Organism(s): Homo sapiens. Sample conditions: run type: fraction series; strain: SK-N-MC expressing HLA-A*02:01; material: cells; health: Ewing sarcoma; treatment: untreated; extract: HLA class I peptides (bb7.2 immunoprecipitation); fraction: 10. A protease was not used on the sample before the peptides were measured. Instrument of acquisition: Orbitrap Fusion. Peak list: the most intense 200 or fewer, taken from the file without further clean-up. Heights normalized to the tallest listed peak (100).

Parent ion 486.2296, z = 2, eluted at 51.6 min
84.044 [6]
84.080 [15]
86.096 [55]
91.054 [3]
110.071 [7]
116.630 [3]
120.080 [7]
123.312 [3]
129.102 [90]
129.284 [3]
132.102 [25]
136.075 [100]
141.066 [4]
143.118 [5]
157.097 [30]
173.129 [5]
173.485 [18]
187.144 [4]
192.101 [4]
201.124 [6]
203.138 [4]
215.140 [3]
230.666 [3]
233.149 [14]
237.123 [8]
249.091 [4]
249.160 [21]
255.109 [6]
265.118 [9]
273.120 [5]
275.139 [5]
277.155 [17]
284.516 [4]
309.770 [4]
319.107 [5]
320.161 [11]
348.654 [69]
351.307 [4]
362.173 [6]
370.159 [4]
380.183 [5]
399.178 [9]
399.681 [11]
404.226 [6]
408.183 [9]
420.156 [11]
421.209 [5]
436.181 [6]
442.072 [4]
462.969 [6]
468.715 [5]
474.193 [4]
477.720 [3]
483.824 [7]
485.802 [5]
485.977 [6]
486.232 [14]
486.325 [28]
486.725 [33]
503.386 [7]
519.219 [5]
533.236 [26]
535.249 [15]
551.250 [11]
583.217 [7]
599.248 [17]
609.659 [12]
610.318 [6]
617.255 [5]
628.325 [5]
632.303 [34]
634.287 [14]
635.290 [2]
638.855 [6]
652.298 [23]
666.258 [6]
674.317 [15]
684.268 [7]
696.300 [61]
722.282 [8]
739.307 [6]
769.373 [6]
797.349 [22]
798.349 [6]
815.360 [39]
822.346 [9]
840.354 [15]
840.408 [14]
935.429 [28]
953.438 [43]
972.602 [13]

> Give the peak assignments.
86.096 (imm. L/I), 129.102 (a2), 132.102 (y1), 136.075 (imm. Y), 157.097 (b2), 215.140 (y2-H2O), 233.149 (y2), 237.123 (internal YT-CO), 249.091 (internal M[+15.9949]T), 255.109 (internal TGN-H2O), 265.118 (internal YT), 273.120 (internal TGN), 319.107 (internal GNM[+15.9949]), 320.161 (b3), 362.173 (y3-H2O), 380.183 (y3), 420.156 (internal TGNM[+15.9949]), 421.209 (b4), 436.181 (internal YTGN), 477.720 (prec-NH3 2+), 486.232 (prec 2+), 533.236 (y5-H2O), 551.250 (y5), 634.287 (y6-H2O), 635.290 (y6-H2O isotope), 652.298 (y6), 722.282 (b7-NH3), 739.307 (b7), 797.349 (y7-H2O), 798.349 (y7-H2O isotope), 815.360 (y7), 822.346 (b8-H2O), 840.354 (b8)

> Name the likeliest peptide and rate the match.
GVYTGNM[+15.9949]TL
Confidence in the match: 99%
Alternative assignments: none

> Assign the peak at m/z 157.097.
The identity of the m/z 157.097 peak is b2: the first 2 residues (GV), charge 1+.

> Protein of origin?
Activity-dependent neuroprotector homeobox protein 2 (ADNP2, Q6IQ32), residues 920 to 928.

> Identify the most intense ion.
At m/z 136.075 the ion is imm. Y, which denotes the immonium ion of tyrosine.

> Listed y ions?
y1, y2, y3, y5, y6 and y7.